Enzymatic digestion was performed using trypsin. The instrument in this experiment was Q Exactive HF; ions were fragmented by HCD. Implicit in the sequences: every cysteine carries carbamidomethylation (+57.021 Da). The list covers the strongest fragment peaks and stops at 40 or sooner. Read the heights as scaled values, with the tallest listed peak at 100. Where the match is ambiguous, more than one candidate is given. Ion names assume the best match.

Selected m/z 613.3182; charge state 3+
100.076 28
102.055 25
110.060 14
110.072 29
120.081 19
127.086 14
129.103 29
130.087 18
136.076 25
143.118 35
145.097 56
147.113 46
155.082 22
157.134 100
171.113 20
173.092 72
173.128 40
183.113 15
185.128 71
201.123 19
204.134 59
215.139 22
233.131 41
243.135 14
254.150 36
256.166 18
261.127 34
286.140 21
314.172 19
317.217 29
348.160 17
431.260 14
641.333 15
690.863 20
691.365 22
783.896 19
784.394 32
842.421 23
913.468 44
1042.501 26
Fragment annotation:
y1	147.11
y2	204.13
y3	317.22
y4	431.26
y12^2	641.33
y13^2	690.86
y15^2	783.90
b2	173.09
y1-18	129.10
y1-17	130.09
b2-18	155.08
b3-18	254.15
a2	145.10
int VGE	286.14
Imm-E	102.06
Imm-H	110.07
y13^2+i	691.37
y15^2+i	784.39
Likeliest peptide: ATVGEVGNSEHNLVNIGK
Certainty: very likely
Modified residues: none
Intensity explained: 46%
Backbone bonds with an ion: 8 of 17
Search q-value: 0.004
Observed mass: 1836.933 Da
Termini: one end was not made by the enzyme